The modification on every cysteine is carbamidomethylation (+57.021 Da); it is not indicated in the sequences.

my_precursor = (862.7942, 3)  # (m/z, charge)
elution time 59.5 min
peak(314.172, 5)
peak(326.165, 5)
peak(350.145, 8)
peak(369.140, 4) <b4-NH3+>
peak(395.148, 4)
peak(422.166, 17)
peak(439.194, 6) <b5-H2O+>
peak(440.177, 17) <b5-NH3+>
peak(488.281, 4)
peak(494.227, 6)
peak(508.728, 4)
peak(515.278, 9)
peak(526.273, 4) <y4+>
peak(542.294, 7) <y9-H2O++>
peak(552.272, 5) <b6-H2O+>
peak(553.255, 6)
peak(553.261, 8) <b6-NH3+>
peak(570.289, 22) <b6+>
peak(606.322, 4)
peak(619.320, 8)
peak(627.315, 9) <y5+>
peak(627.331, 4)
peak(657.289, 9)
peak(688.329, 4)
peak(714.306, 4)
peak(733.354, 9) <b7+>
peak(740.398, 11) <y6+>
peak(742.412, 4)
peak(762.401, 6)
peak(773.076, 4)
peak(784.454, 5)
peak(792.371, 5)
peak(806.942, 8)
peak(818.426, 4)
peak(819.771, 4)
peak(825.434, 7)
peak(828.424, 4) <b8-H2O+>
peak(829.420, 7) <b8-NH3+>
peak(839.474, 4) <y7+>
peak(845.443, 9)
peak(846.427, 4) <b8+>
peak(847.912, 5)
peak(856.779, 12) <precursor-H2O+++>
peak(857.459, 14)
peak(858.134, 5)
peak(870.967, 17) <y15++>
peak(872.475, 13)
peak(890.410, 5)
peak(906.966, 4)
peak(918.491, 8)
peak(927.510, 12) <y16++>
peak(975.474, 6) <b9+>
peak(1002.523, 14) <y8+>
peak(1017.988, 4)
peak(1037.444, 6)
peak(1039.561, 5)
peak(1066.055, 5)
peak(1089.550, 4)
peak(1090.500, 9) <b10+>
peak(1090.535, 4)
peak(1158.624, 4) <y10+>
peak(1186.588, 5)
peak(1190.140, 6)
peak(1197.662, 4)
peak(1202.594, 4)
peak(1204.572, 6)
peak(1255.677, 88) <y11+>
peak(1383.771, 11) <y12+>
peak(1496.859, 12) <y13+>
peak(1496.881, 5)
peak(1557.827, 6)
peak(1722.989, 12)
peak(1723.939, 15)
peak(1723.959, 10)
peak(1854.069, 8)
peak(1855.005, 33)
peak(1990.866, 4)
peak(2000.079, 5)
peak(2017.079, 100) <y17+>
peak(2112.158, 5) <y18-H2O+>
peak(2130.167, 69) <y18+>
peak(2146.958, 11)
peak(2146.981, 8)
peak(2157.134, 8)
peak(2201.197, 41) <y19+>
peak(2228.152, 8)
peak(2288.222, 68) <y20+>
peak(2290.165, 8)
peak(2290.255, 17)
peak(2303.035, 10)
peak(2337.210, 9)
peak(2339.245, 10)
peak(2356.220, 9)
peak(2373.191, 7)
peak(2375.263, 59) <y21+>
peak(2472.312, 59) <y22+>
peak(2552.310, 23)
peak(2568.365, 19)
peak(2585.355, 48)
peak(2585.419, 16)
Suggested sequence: NPSSALYLEDLKPGVYVITFTMK, very high, 99%
Monoisotopic mass: 2585.3451 Da
Precursor error: +6.0 ppm
Intensity explained: 55%
Taxon: Chryseobacterium nematophagum
Precursor neutral mass: 2585.361 Da
Residues whose order the peaks leave open: G14-V15, F20-K23

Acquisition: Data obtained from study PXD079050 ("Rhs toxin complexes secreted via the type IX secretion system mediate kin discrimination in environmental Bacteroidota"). The material is from Chryseobacterium nematophagum. Conditions of this sample: material: culture supernatant (secreted proteins); genotype: wild type; time: overnight culture; extract: TCA precipitation. Digestion: trypsin. Spectra were acquired on timsTOF HT.